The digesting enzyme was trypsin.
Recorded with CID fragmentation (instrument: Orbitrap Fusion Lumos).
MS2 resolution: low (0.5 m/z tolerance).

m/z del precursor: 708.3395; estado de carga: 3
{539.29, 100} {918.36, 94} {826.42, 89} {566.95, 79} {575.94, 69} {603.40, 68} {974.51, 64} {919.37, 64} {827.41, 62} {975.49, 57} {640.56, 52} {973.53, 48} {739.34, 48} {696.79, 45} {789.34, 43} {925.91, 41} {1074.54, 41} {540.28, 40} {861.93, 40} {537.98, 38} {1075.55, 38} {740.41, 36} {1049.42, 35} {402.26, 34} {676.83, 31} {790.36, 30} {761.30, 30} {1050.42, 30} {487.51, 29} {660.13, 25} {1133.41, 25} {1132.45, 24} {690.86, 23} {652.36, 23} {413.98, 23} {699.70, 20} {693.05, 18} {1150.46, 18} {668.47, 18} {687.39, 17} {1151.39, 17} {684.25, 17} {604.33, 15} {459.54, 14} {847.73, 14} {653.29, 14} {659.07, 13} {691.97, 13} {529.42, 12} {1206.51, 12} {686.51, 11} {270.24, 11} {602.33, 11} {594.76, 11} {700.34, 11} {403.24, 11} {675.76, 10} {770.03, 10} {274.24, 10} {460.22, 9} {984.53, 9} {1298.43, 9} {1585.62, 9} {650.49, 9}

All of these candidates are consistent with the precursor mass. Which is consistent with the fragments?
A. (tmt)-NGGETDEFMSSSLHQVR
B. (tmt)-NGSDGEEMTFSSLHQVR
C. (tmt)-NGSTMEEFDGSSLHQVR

(tmt)-NGSDGEEMTFSSLHQVR (B). Matches (b and y ions) = 11 for A, 22 for B and 11 for C.

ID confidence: very high, 99%
Annotated peaks: 274.24 (y2) | 402.26 (y3) | 539.29 (y4) | 270.24 (y4²⁺) | 652.36 (y5) | 739.34 (y6) | 826.42 (y7) | 413.98 (y7²⁺) | 973.53 (y8) | 487.51 (y8²⁺) | 1074.54 (y9) | 537.98 (y9²⁺) | 603.40 (y10²⁺) | 761.30 (y13²⁺) | 789.34 (b6) | 918.36 (b7) | 1049.42 (b8) | 1150.46 (b9) | 575.94 (b9²⁺) | 693.05 (b11²⁺) | 925.91 (b15²⁺) | 1132.45 (b9-H2O) | 1133.41 (b9-NH3) | 566.95 (b9-H2O²⁺) | 640.56 (b10-H2O²⁺) | 460.22 (a3) | 594.76 (y10-NH3²⁺ or y10-H2O²⁺) | 684.25 (b11-H2O²⁺ or b11-NH3²⁺) | 403.24 (y3 iso1) | 540.28 (y4 iso1) | 919.37 (b7 iso1)